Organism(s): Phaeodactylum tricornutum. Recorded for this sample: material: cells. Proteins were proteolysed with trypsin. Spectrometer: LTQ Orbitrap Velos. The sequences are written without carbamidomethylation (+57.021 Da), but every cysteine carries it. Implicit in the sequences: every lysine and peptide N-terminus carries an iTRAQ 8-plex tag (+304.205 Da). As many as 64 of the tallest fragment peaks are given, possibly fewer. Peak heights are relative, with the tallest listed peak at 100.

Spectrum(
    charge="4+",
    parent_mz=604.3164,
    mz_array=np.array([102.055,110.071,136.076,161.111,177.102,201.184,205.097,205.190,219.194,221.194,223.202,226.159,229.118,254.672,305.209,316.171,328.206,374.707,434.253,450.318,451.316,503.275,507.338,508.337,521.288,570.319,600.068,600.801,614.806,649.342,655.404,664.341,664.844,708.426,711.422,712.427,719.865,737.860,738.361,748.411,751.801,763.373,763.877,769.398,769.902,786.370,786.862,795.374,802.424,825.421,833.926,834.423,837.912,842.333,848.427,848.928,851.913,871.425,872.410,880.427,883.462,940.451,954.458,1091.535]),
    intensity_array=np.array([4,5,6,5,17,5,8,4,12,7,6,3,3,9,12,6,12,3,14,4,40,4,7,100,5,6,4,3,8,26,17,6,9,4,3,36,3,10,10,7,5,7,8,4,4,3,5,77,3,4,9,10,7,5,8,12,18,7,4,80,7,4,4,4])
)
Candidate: ESQVEVDHVM[Oxidation]DLGFGK (confidence 0.99)
Mods: oxidation on M10; Error: -1.8 ppm; Explained intensity: 79%; Observed mass: 2413.236 Da; Order not fixed by the main ion series: D7-H8
Matched peaks: 102.055 imm. E | 110.071 imm. H | 177.102 internal GF-CO | 205.097 internal GF | 226.159 y1^2 | 229.118 internal VE | 254.672 y2^2 | 305.209 tag ion | 328.206 y3^2 | 434.253 b1 | 451.316 y1 | 503.275 b2-H2O | 508.337 y2 | 521.288 b2 | 614.806 b8^2 | 649.342 b3 | 655.404 y3 | 664.341 b9^2 | 664.844 b9^2 M+1 | 712.427 y4 | 719.865 y10^2 | 737.860 b10^2 | 738.361 b10^2 M+1 | 748.411 b4 | 769.398 y11^2 | 769.902 y11^2 M+1 | 786.370 b11-H2O^2 | 786.862 b11-NH3^2 | 795.374 b11^2 | 833.926 y12^2 | 834.423 y12^2 M+1 | 851.913 b12^2 | 871.425 b13-H2O^2 | 880.427 b13^2 | 883.462 y13^2